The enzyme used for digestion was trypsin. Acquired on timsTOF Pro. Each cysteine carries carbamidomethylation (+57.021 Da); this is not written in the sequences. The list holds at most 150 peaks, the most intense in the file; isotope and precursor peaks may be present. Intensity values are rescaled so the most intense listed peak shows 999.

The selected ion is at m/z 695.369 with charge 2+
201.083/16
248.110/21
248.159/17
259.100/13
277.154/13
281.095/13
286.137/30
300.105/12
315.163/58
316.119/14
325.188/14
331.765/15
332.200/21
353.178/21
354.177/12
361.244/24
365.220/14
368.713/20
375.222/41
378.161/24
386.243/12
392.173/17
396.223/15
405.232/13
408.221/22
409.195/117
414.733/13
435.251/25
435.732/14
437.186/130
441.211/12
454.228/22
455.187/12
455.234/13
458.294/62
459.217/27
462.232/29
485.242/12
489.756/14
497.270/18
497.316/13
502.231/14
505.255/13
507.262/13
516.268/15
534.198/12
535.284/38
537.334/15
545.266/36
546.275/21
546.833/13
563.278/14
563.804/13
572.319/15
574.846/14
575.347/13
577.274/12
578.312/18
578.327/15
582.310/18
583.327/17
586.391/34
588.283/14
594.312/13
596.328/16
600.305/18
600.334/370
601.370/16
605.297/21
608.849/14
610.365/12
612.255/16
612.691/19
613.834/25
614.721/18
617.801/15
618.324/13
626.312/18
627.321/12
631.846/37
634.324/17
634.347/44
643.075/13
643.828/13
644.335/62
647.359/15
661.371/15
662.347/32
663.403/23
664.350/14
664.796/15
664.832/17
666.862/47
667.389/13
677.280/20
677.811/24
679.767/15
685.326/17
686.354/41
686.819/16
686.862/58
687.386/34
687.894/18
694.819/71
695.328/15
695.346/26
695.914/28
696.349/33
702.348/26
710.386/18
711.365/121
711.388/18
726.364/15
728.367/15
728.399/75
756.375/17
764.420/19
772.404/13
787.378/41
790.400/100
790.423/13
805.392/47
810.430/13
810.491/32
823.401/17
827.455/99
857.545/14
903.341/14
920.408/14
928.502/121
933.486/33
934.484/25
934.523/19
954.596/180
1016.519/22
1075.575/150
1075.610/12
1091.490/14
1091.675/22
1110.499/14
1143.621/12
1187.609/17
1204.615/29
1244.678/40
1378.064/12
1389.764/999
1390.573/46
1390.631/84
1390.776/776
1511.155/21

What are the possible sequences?
GKEFTVQPQVEK, almost certain, 99%

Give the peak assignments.
375.222 → y3
600.334 → y5
728.399 → y6
827.455 → y7
928.502 → y8
1075.575 → y9
1204.615 → y10
666.862 → y11^2+
315.163 → b3
462.232 → b4
563.278 → b5
662.347 → b6
790.400 → b7
582.310 → y5-H2O
710.386 → y6-H2O
711.365 → y6-NH3
810.430 → y7-NH3
405.232 → y7-H2O^2+
1187.609 → y10-NH3
545.266 → b5-H2O
644.335 → b6-H2O
772.404 → b7-H2O
535.284 → a5
686.354 → prec-H2O^2+
686.862 → prec-NH3^2+
325.188 → int. VQP
354.177 → int. QPQ
378.161 → int. EFT
454.228 → int. PQVE
455.234 → int. PQVE 13C

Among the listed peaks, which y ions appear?
y3, y5, y6, y7, y8, y9, y10 and y11.

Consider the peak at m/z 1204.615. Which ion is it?
Ion y10 is the peak at m/z 1204.615: the last 10 residues (EFTVQPQVEK), charge 1+.

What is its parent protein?
DJ-1/PfpI domain-containing protein (A0A8K9UK10, Oncorhynchus mykiss), residues 285 to 296 (not unique: other genes encoding it, 4).